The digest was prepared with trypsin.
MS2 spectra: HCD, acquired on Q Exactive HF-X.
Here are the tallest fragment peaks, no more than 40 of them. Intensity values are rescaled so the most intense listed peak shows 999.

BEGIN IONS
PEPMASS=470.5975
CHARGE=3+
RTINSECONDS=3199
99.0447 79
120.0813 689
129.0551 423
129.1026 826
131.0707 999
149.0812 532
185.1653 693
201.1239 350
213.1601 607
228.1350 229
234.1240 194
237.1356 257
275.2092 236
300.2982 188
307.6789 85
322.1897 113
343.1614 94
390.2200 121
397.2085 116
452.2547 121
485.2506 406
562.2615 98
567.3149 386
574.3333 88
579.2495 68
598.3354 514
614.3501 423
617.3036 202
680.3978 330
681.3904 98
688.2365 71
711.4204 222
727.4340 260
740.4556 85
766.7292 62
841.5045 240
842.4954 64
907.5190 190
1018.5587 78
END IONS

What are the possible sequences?
INFQNILYEKK [very strong]

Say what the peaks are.
m/z 120.08: immonium F
m/z 129.10: y(1)-H2O
m/z 228.14: b(2)
m/z 275.21: y(2)
m/z 485.25: b(4)-H2O
m/z 567.31: y(4)
m/z 617.30: b(5)
m/z 680.40: y(5)
m/z 907.52: y(7)
m/z 1018.56: y(8)-NH3

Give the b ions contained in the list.
b2 and b5.

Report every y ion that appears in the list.
y2, y4, y5 and y7.

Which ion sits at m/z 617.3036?
That's b(5) at m/z 617.3036, in other words the first 5 residues (INFQN), charge 1+.